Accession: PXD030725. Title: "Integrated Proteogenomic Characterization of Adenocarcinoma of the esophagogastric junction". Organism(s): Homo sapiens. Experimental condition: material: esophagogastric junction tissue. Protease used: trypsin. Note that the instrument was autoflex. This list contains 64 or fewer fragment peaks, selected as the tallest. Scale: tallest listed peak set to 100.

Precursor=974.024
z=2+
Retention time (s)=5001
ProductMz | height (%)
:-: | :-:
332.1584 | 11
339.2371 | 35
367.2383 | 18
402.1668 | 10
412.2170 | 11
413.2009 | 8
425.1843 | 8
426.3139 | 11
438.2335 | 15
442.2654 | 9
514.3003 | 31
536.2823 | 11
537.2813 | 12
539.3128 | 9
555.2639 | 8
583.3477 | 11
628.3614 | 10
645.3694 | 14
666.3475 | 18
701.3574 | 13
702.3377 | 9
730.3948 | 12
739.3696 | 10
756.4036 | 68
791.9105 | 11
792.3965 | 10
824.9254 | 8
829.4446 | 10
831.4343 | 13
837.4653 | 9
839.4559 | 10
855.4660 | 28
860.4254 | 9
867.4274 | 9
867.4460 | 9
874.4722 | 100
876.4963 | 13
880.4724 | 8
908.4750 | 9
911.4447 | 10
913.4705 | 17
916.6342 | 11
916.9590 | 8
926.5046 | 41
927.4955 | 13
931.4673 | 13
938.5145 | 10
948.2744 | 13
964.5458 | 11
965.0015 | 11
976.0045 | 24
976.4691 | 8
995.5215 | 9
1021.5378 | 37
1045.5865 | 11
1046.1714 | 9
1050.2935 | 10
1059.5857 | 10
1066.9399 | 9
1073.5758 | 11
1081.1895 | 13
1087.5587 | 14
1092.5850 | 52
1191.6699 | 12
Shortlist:
  [+26.0157]-LGAVFNQVAFPLQYTPR (prob. 35%)
Measured neutral mass: 1946.033 Da
Assigned peaks: [(339.2371, "a4"), (367.2383, "b4"), (514.3003, "b5"), (536.2823, "y4"), (739.3696, "b7-17"), (756.4036, "b7"), (831.4343, "y14-18^2+"), (837.4653, "b8-18"), (855.4660, "b8"), (867.4460, "y15-17^2+"), (874.4722, "y7"), (926.5046, "b9"), (1021.5378, "y8"), (1045.5865, "a10"), (1073.5758, "b10"), (1092.5850, "y9"), (1191.6699, "y10")]